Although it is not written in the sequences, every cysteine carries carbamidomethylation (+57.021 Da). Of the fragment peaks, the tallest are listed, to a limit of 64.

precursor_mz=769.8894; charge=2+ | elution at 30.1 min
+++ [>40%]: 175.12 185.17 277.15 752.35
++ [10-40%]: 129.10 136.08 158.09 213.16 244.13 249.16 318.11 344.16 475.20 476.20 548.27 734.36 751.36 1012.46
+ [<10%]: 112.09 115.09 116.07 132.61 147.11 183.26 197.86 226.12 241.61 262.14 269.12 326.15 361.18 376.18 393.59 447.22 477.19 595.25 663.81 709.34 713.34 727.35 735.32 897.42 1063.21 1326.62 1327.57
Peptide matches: {"IVADKDYSVTANS[+27.9949]K": "fairly high"}
Modified residues: formylation on S13; Matched intensity: 34%; Source protein: L-lactate dehydrogenase B chain (LDHB, P07195); Organism: Homo sapiens; Precursor neutral mass: 1537.764 Da
Peak assignments:
* 129.10 = y1-H2O
* 136.08 = imm. Y
* 147.11 = y1
* 185.17 = a2
* 213.16 = b2
* 244.13 = y2-H2O
* 262.14 = y2
* 376.18 = y3
* 447.22 = y4
* 548.27 = y5
* 663.81 = y12^2+
* 713.34 = y13^2+
* 734.36 = y7
* 897.42 = y8
* 1012.46 = y9
* 1326.62 = y12

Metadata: Species: Homo sapiens. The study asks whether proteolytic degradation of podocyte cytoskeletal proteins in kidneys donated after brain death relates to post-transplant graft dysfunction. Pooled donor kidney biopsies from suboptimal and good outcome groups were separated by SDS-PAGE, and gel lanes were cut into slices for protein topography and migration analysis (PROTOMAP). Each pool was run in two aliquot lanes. Recorded for this sample: run type: fraction series; material: kidney cortex biopsy, pooled; fraction: gel slice 17. Enzymatic digestion was performed using trypsin. Note that the instrument was Q Exactive HF.